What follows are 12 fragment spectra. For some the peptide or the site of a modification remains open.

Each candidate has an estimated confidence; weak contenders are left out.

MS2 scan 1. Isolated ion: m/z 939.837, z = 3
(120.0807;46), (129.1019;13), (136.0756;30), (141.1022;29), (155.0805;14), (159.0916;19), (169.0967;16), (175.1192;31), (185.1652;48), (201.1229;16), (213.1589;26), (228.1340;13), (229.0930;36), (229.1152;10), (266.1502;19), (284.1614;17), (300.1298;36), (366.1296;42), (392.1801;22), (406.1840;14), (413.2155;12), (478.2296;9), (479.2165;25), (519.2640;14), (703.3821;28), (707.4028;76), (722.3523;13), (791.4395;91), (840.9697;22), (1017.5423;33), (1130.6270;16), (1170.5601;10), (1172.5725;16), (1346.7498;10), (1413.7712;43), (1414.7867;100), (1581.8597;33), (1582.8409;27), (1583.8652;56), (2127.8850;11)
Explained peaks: {"791.4395": "y14^2", "707.4028": "y12^2", "185.1652": "a2", "120.0807": "Imm-F", "1413.7712": "y12", "366.1296": "int. SYD", "229.0930": "int. NN", "300.1298": "int. NNA", "1017.5423": "y8", "1581.8597": "y14", "175.1192": "y1", "136.0756": "Imm-Y", "141.1022": "int. PA-CO", "703.3821": "y6", "213.1589": "b2", "392.1801": "int. YDL", "840.9697": "y15^2", "266.1502": "int. PAP", "1130.6270": "y9", "201.1229": "int. DL-CO", "169.0967": "int. PA", "519.2640": "y4", "406.1840": "y3", "228.1340": "int. LN", "229.1152": "int. DL"}
Hits:
1. VLNNAFSYDLVPAPSVIEK(cam)ALLAC(cam)R - 0.35
Precursor neutral mass: 2816.489 Da

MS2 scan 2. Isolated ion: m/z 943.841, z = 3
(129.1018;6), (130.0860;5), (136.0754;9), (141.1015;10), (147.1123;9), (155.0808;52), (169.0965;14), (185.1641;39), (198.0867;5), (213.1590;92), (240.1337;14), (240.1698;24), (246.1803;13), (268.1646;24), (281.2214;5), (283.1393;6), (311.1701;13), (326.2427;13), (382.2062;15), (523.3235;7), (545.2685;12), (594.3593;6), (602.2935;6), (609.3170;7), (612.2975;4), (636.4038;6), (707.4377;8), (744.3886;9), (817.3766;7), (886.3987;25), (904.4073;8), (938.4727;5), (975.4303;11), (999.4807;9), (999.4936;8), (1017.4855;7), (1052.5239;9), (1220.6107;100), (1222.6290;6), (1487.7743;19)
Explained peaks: {"1220.6107": "y11", "268.1646": "int. LPG", "1487.7743": "y14", "382.2062": "int. PAAAA", "240.1337": "int. PAA", "246.1803": "y2", "311.1701": "int. PAAA", "545.2685": "int. PAAAAY", "744.3886": "y14^2", "147.1123": "y1", "136.0754": "Imm-Y", "1052.5239": "y9", "609.3170": "y5", "602.2935": "y11-NH3^2", "283.1393": "int. PAN", "129.1018": "y1-H2O", "130.0860": "y1-NH3", "938.4727": "y8", "612.2975": "int. PANSEL"}
Hits:
1. IIIPAAAAYGSQ(deam)ALPGIPANSELTFDVK via the M+1 peak - 0.85
2. IIIPAAAAYGSQALPGIPANSELTFDVK via the M+2 peak - 0.05
Elemental formula: C130H206N30O40; Explained intensity: 44%; Bonds covered: 7 of 27; Protein match: FK506-binding protein (DASC09_050440, A0AAV5QSK6); Precursor neutral mass: 2828.501 Da (M+1 peak)

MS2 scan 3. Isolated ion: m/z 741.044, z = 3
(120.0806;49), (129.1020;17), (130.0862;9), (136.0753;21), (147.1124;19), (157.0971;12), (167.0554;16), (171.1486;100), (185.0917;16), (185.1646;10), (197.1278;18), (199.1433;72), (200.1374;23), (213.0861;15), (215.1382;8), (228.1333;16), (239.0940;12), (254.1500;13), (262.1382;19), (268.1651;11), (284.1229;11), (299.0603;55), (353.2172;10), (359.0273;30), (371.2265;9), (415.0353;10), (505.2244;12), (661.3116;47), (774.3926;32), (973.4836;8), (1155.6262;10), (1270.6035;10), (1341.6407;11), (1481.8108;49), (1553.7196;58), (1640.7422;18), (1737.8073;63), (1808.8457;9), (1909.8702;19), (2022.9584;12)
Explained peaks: no assignments
Hits: unidentified
Precursor neutral mass: 2220.110 Da

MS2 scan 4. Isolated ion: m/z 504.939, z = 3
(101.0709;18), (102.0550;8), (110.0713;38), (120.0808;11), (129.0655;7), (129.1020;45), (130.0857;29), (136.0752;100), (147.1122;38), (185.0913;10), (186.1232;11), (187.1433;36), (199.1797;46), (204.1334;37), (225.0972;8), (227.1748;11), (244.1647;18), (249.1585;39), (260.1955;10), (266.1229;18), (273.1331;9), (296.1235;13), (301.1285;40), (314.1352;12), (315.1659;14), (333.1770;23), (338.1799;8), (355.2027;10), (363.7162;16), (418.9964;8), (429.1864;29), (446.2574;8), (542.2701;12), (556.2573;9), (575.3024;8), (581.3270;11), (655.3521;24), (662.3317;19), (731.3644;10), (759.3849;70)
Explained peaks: {"136.0752": "Imm-Y", "759.3849": "y7", "199.1797": "a2", "129.1020": "y1-H2O", "301.1285": "int. YH", "110.0713": "Imm-H", "147.1122": "y1", "204.1334": "y2", "429.1864": "int. YHQ", "130.0857": "y1-NH3", "655.3521": "b5", "333.1770": "y3", "662.3317": "y6", "266.1229": "int. HQ", "101.0709": "Imm-Q", "315.1659": "y3-H2O", "542.2701": "int. LYHQ", "227.1748": "b2", "186.1232": "y2-H2O", "185.0913": "int. PS", "556.2573": "int. PSE(me)VE", "273.1331": "int. YH-CO", "575.3024": "y5", "102.0550": "Imm-E"}
Hits:
1. LLYHQVPSE(me)VEGK - 0.75
Precursor neutral mass: 1511.795 Da

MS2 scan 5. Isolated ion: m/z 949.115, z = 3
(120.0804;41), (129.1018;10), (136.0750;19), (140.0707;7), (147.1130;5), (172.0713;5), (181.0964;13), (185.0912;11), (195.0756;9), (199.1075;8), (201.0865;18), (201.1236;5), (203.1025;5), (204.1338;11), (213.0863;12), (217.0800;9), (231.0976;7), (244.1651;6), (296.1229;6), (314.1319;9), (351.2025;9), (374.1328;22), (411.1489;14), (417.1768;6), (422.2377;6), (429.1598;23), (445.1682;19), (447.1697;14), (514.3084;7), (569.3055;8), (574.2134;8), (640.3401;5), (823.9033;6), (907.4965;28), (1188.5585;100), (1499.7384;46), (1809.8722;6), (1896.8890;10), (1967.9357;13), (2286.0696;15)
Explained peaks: {"1188.5585": "y10", "120.0804": "Imm-F", "429.1598": "b4-H2O", "136.0750": "Imm-Y", "2286.0696": "y20", "447.1697": "b4", "1967.9357": "y17", "213.0863": "b2-H2O", "185.0912": "int. PS", "129.1018": "y1-H2O", "217.0800": "int. TD", "314.1319": "b3-H2O", "231.0976": "b2", "244.1651": "y2", "203.1025": "a2", "147.1130": "y1", "172.0713": "int. GN"}
Hits:
1. ETTDIGNFPSYFATIPEFEGD(cam)VNPK - 0.20
2. ETTDIGNFPSYFATIPEFE(cam)GDVNPK - 0.10
3. ETTDIGNFPSYFATIPE(cam)FEGDVNPK - 0.10
Precursor neutral mass: 2844.323 Da

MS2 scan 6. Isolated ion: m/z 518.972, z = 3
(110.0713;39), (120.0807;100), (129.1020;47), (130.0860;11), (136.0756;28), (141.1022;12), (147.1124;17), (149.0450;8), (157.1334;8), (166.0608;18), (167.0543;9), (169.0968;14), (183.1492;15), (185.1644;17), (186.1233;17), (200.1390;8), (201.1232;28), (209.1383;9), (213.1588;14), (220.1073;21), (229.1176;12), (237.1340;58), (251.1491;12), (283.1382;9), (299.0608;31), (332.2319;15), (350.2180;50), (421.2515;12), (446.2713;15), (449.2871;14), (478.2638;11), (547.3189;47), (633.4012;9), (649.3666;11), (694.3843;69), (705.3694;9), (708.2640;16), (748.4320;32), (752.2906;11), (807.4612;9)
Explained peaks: {"120.0807": "Imm-F", "694.3843": "y5", "237.1340": "b2", "350.2180": "b3", "547.3189": "y4", "129.1020": "y1-H2O", "110.0713": "Imm-H", "748.4320": "b7", "201.1232": "int. ID-CO", "147.1124": "y1", "185.1644": "int. LV-CO", "332.2319": "y2", "446.2713": "y3", "213.1588": "int. LV", "449.2871": "b4", "251.1491": "int. HL", "229.1176": "int. ID", "421.2515": "int. HLVA", "130.0860": "y1-NH3", "807.4612": "y6", "209.1383": "a2", "633.4012": "b6"}
Hits:
1. VHLVAIDIFTNK(cam)K - 0.90
Elemental formula: C72H119N19O19; Explained intensity: 71%; Bonds covered: 10 of 12; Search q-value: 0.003; Protein match: Eukaryotic translation initiation factor 5A (DASC09_046330, A0AAV5QQV7); Precursor neutral mass: 1553.894 Da

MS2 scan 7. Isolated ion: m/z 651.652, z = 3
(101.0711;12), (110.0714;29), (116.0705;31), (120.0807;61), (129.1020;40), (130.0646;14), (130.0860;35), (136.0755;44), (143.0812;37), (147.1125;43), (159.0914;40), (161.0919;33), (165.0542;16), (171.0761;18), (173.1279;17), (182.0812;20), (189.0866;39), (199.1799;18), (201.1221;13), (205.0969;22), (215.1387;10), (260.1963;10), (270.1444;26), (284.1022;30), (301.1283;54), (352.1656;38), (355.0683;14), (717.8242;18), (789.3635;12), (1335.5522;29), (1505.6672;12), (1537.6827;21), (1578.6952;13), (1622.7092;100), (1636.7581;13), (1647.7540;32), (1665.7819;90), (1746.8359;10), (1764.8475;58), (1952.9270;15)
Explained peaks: {"1622.7092": "b14", "1665.7819": "y14", "120.0807": "Imm-F", "1764.8475": "y15", "147.1125": "y1", "129.1020": "y1-H2O", "189.0866": "b2", "130.0860": "y1-NH3", "161.0919": "a2", "110.0714": "Imm-H", "270.1444": "b3-H2O", "171.0761": "b2-H2O", "173.1279": "int. TV-CO", "1952.9270": "prec", "201.1221": "int. TV", "789.3635": "y13-NH3^2", "101.0711": "Imm-Q", "1746.8359": "y15-H2O", "215.1387": "int. TL", "260.1963": "y2"}
Hits:
1. STVAQFVQTLEQHDALK plus a calcium ion in place of two protons (+37.947 Da), site not determined - 0.40
Precursor neutral mass: 1951.934 Da

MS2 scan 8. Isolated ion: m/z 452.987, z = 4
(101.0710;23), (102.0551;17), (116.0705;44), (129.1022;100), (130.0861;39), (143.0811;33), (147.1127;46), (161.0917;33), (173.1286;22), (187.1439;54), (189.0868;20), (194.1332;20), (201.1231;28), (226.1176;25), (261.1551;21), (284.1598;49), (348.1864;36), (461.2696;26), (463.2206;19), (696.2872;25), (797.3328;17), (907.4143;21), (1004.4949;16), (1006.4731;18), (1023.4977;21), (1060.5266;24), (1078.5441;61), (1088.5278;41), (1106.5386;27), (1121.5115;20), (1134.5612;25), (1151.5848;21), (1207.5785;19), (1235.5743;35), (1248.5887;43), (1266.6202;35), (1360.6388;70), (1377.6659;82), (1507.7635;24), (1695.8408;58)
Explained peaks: {"129.1022": "y1-H2O", "1377.6659": "y12-NH3", "1078.5441": "a10", "1695.8408": "y15", "284.1598": "b3-H2O", "147.1127": "y1", "1088.5278": "b10-H2O", "130.0861": "y1-NH3", "348.1864": "y3", "1266.6202": "y11", "161.0917": "int. ST-CO", "201.1231": "b2", "1106.5386": "b10", "461.2696": "y4", "696.2872": "b6", "1507.7635": "y13", "101.0710": "Imm-Q", "173.1286": "a2", "261.1551": "y2", "189.0868": "int. ST", "102.0551": "Imm-E"}
Hits:
1. ISTIQDILPSLELSNK with a calcium ion in place of two protons (+37.947 Da); the site is not settled - 0.90
Protein match: Chaperone ATPase (DASC09_038760, A0AAV5QPB2); Precursor neutral mass: 1807.919 Da

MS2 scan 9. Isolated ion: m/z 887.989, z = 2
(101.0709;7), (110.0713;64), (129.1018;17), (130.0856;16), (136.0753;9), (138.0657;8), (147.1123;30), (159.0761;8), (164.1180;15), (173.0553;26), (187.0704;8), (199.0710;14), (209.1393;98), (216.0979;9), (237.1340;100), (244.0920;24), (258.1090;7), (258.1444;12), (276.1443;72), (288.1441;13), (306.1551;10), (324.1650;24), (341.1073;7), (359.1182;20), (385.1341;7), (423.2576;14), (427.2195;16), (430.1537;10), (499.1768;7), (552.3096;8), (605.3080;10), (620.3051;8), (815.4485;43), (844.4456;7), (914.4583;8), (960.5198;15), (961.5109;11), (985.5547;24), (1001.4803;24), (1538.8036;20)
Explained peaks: no assignments
Hits: no peptide assigned
Precursor neutral mass: 1773.963 Da

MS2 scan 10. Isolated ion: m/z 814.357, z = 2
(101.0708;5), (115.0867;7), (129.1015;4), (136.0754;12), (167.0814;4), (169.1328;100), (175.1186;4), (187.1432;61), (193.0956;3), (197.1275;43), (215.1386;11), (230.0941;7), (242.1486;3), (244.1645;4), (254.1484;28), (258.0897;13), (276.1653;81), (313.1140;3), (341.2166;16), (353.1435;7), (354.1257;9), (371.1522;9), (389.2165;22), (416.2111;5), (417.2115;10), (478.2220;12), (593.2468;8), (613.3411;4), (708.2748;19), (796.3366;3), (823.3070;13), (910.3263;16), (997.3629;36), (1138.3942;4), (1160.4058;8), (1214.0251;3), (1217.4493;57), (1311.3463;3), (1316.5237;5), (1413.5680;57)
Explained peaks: {"276.1653": "y2", "187.1432": "a2", "1217.4493": "y11", "1413.5680": "y13", "197.1275": "b2-H2O", "997.3629": "y9", "254.1484": "int. PVG", "708.2748": "y6", "910.3263": "y8", "823.3070": "y7", "136.0754": "Imm-Y", "478.2220": "y4", "215.1386": "b2", "417.2115": "int. PVGY", "593.2468": "y5", "1316.5237": "y12", "613.3411": "b6-H2O", "175.1186": "y1"}
Hits:
1. TIPVGYSSN(deam)DDSDTR - 0.99
Elemental formula: C66H102N18O30; Explained intensity: 67%; Bonds covered: 11 of 14; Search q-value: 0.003; Protein match: 1,3-beta-glucanosyltransferase (DASC09_025890, A0AAV5QLE5); Precursor neutral mass: 1626.699 Da

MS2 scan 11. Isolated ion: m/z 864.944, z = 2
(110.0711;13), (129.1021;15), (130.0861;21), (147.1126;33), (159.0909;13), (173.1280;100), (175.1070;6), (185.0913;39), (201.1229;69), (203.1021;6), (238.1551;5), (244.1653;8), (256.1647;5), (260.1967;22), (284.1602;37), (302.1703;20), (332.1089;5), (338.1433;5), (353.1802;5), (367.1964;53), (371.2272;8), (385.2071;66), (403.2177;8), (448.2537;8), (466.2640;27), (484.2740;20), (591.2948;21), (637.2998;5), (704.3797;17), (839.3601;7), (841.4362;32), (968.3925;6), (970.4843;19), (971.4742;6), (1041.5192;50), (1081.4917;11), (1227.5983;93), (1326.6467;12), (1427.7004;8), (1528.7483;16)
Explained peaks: no assignments
Hits: unassigned
Precursor neutral mass: 1727.873 Da

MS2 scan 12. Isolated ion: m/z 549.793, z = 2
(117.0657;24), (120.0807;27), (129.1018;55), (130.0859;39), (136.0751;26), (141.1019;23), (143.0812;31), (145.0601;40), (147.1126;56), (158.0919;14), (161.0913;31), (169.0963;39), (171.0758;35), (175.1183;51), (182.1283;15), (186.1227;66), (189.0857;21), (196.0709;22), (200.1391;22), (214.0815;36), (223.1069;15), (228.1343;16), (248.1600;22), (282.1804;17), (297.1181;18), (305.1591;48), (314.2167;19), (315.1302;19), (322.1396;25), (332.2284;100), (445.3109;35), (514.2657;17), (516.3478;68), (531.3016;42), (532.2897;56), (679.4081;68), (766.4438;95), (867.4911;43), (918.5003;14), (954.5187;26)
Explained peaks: {"332.2284": "y2", "766.4438": "y6", "516.3478": "y4", "679.4081": "y5", "147.1126": "y1", "129.1018": "y1-H2O", "867.4911": "y7", "145.0601": "b2", "130.0859": "y1-NH3", "214.0815": "b3-H2O", "445.3109": "y3", "171.0758": "int. ST-H2O", "161.0913": "int. ST-CO", "954.5187": "y8", "136.0751": "Imm-Y", "322.1396": "int. SYA", "117.0657": "a2", "189.0857": "int. ST", "314.2167": "y2-H2O", "315.1302": "b4-H2O"}
Hits:
1. GSSTSYAIK(cam)K - 0.90
Elemental formula: C47H79N13O17; Explained intensity: 60%; Bonds covered: 8 of 9; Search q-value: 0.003; Protein match: Ribosomal 40S subunit protein S5 (DASC09_014250, A0AAV5QI87); Precursor neutral mass: 1097.571 Da

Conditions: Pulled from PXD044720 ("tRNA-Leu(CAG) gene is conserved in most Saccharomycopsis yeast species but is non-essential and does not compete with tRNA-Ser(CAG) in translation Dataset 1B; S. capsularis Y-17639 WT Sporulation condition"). This sample is of Saccharomycopsis capsularis origin. Cells from YM agar (25 °C, 24 days) lysed and digested with LysC/trypsin using Preomics iST kit, with or without iST fractionation; C18 nanoLC, 60 or 180 min gradient, Q Exactive DDA top-12 HCD. For digestion, trypsin was used. Acquired on Q Exactive. Fragment m/z values are singly charged equivalents where a charge could be assigned, and as recorded otherwise.